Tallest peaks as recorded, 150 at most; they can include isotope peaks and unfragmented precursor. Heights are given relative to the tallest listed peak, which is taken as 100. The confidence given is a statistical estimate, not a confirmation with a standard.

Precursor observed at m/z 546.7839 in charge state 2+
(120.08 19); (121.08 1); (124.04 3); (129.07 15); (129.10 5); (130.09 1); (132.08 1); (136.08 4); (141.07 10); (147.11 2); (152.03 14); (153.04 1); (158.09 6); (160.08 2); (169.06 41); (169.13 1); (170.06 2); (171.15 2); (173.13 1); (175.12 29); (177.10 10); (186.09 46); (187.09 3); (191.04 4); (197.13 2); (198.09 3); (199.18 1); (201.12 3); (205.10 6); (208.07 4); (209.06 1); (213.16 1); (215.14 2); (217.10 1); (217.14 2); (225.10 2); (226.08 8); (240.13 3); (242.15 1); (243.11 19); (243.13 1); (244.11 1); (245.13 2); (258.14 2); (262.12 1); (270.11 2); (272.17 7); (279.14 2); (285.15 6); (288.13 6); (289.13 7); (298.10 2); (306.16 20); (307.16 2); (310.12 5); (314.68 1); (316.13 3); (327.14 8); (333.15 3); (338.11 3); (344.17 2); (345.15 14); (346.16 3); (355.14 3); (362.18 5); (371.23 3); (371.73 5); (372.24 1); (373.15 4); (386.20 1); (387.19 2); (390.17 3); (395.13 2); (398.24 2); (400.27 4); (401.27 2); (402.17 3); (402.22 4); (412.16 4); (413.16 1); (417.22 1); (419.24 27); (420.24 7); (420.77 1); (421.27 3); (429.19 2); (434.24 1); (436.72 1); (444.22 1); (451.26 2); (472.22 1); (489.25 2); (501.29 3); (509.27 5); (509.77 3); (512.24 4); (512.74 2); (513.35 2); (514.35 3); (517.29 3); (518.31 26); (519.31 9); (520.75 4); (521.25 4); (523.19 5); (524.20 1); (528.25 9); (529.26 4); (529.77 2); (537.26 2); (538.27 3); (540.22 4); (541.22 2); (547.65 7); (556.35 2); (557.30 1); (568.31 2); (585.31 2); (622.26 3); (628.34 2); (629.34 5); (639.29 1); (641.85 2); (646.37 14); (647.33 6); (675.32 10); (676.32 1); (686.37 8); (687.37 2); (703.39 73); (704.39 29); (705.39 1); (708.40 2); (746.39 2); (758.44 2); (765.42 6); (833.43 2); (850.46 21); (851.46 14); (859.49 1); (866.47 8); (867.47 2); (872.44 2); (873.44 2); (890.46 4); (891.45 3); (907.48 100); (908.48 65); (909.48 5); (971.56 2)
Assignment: GQGFGQVLMR [confident]
PTMs: none | Formula: C47H77N15O13S | Calculated monoisotopic mass: 1091.5546 Da | Precursor error: -1.2 ppm | Cleavages seen: 8 of 9 | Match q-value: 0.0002 | Measured neutral mass: 1091.553 Da | Residues whose order the peaks leave open: G1-Q2
Annotation:
F immonium: 120.08
F immonium isotope: 121.08
a2: 158.09
b2-NH3: 169.06
b2-NH3 isotope: 170.06
y1: 175.12
GF-CO internal: 177.10
b2: 186.09
b2 isotope: 187.09
GF internal: 205.10
VL internal: 213.16
LM-CO internal: 217.14
b3-H2O: 225.10
b3-NH3: 226.08
b3: 243.11
b3 isotope: 244.11
LM internal: 245.13
GFG internal: 262.12
GQV internal: 285.15
y2-NH3: 289.13
y2: 306.16
y2 isotope: 307.16
QGF internal: 333.15
a4: 362.18
b4-NH3: 373.15
b4: 390.17
GQVL internal: 398.24
y7-NH3(2+): 417.22
y3: 419.24
y3 isotope: 420.24
b5-H2O: 429.19
y4-NH3: 501.29
y4: 518.31
y4 isotope: 519.31
precursor-NH3(2+): 538.27
y5-NH3: 629.34
y5: 646.37
y6-NH3: 686.37
y6-NH3 isotope: 687.37
y6: 703.39
y6 isotope: 704.39
y6 2nd isotope: 705.39
y7-NH3: 833.43
y7: 850.46
y7 isotope: 851.46
y8-NH3: 890.46
y8-NH3 isotope: 891.45
y8: 907.48
y8 isotope: 908.48
y8 2nd isotope: 909.48

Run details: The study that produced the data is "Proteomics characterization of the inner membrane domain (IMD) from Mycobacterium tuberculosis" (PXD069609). Sampled organism(s): Mycobacterium tuberculosis TBR27. Sample details: material: inner membrane domain fraction; medium: Middlebrook 7H9 with OADC. Digested with trypsin. Instrument for these spectra: Q Exactive.